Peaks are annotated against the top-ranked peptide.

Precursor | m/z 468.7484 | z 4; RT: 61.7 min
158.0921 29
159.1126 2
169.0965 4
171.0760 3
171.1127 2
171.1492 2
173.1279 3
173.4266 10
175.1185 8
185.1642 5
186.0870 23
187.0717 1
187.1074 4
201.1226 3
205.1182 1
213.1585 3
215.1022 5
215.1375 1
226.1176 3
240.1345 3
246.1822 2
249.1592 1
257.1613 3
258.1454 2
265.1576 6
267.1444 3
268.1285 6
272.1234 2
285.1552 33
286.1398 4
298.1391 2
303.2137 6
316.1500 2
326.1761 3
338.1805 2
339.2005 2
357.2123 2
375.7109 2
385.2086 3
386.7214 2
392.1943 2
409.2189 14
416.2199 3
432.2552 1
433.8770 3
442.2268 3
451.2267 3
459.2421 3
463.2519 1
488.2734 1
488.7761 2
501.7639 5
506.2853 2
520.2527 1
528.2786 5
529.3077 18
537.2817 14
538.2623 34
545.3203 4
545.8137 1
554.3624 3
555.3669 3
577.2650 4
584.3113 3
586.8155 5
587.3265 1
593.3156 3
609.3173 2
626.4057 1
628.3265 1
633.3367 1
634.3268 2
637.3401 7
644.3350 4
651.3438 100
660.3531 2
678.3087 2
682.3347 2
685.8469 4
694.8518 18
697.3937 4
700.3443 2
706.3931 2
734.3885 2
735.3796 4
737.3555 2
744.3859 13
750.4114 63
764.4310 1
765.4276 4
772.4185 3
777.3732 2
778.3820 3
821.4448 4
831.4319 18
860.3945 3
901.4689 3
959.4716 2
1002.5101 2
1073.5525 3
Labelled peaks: 175.12: y1 +R; 303.21: y2 +K; 432.26: y3 +E; 529.31: y4 +P; 265.16: y4^2; 644.34: y5 +D; 386.72: y6^2 +K; 258.15: y6^3; 901.47: y7 +E; 1002.51: y8 +T; 501.76: y8^2; 1073.55: y9 +A; 537.28: y9^2; 586.82: y10^2 +V; 637.34: y11^2 +T; 694.85: y12^2 +D; 744.39: y13^2 +V; 215.10: b2 +VD; 272.12: b3 +G; 385.21: b4 +L; 700.34: b7 +VDT; 158.09: y1-NH3; 528.28: y9-H2O^2; 685.85: y12-H2O^2; 735.38: y13-H2O^2; 682.33: b7-H2O; 187.11: a2; 357.21: a4; 286.14: int DGL; 298.14: int VDT-H2O; 316.15: int VDT
Peptide: VDGLVDTVATEKDPEKR (confidence 99%)
Formula: C79H134N22O30
Calculated mass: 1870.9636 Da
Mass error: +0.5 ppm
Protein match: ABC transporter, substrate-binding protein, family 5 (CLOSTASPAR_00501, C0CU52)
Precursor neutral mass: 1870.964 Da
Apparently also in the isolation window: NAVLEAYR, 2+, precursor 468.25. Ions: 186.09: b2; 285.16: b3; 338.18: y2; 409.22: y3; 538.26: y4; 651.34: y5; 750.41: y6; 821.44: y7

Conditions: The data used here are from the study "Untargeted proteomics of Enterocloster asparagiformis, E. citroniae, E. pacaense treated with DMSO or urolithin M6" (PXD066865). Digestion: trypsin. Mass spectrometer: Orbitrap Fusion.